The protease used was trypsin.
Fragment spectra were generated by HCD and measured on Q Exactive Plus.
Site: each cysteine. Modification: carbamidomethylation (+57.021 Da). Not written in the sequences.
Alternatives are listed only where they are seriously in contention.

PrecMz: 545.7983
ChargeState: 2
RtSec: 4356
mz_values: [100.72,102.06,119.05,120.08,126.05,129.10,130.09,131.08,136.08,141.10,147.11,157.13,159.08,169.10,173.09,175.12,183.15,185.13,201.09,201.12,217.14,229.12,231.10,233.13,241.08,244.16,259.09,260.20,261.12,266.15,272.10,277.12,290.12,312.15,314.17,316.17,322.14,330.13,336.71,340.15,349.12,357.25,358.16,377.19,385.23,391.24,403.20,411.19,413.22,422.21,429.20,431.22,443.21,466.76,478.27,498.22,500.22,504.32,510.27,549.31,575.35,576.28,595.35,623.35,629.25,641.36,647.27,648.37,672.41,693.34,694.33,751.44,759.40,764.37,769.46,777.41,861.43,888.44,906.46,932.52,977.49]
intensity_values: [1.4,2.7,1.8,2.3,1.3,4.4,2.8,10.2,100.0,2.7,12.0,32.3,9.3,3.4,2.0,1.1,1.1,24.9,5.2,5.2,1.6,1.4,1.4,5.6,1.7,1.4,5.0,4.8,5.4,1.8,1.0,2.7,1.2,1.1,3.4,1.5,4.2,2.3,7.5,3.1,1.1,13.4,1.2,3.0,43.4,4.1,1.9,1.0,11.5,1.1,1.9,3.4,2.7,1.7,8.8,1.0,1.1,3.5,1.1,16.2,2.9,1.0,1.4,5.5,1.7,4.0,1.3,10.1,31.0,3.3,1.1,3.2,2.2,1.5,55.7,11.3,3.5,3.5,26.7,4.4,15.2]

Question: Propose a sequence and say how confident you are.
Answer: LAEEVASMLK
Posterior probability: 90%

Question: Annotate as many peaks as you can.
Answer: {"y1 +K": 147.11, "y2 +L": 260.20, "y3 +M": 391.24, "y4 +S": 478.27, "y5 +A": 549.31, "y6 +V": 648.37, "y7 +E": 777.41, "y8 +E": 906.46, "y9 +A": 977.49, "b2 +LA": 185.13, "b3 +E": 314.17, "b4 +E": 443.21, "y1-H2O": 129.10, "y1-NH3": 130.09, "y5-H2O++": 266.15, "y7-H2O": 759.40, "y8-H2O": 888.44, "a2": 157.13, "int(ASM-H2O)": 272.10, "int(ASM)": 290.12, "int(AEE)": 330.13, "int(EEV-H2O)": 340.15, "int(EEV)": 358.16, "int(ASML)": 403.20, "int(AEEV)": 429.20, "E immonium": 102.06}
Probable second peptide in the scan: SAYPPAFPLK, charge 2, m/z 545.80; its peaks: b2 159.08, b3 322.14, y3 357.25, y4 504.32, y5 575.35, y6 672.41, y7 769.46, y8 932.52